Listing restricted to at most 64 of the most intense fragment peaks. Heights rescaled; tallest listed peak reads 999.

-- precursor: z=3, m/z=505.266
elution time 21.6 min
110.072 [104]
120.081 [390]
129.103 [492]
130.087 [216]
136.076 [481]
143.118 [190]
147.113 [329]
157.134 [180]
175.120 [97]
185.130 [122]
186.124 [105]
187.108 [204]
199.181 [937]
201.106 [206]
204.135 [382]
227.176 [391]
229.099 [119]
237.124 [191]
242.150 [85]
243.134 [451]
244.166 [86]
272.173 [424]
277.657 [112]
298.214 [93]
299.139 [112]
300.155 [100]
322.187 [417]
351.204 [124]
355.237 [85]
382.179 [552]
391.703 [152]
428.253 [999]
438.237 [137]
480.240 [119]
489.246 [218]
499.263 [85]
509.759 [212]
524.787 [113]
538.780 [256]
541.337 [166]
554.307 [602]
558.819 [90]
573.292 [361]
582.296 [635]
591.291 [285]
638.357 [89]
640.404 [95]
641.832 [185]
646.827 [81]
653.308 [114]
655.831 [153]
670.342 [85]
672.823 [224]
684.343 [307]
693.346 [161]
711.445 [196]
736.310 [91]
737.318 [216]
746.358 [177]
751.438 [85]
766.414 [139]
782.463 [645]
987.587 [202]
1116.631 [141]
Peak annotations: 582.296 -> b10^2 | 382.179 -> b6^2 | 129.103 -> y1-H2O | 136.076 -> Imm-Y | 243.134 -> b4^2 | 120.081 -> Imm-F | 204.135 -> y2 | 573.292 -> b10-H2O^2 | 147.113 -> y1 | 684.343 -> b12^2 | 538.780 -> b9^2 | 489.246 -> b8^2 | 130.087 -> y1-NH3 | 187.108 -> y2-NH3 | 655.831 -> b11^2 | 438.237 -> y4 | 351.204 -> y3 | 480.240 -> b8-H2O^2 | 186.124 -> y2-H2O | 638.357 -> y6 | 670.342 -> y12-H2O^2 | 499.263 -> p-H2O^3 | 751.438 -> y7 | 646.827 -> b11-H2O^2
Proposed peptide: RRGDYDLTVSFGK (99%)
Molecular formula: C66H104N20O21 | Monoisotopic mass: 1512.7685 Da | Share of listed intensity explained: 41% | Bonds covered: 8 of 12 | Protein match: Glycosyl transferase, group 1 family protein (DVU_2635, Q728G8) | Protein's organism: Nitratidesulfovibrio vulgaris | Precursor neutral mass: 1512.776 Da | Order taken from the database: R1-D4, Y5-D6
Another precursor seems to contribute: IIAAVIPPSK (2+), giving 227.176 -> b2 | 298.214 -> b3 | 428.253 -> y4 | 541.337 -> y5 | 640.404 -> y6 | 711.445 -> y7

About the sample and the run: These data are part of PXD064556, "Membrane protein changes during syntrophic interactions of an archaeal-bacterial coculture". The study's record names Nitratidesulfovibrio vulgaris str. Hildenborough and Methanococcus maripaludis S2. The protein sample was treated with trypsin for digestion. The instrument was Orbitrap Exploris 480, and the fragmentation method was HCD.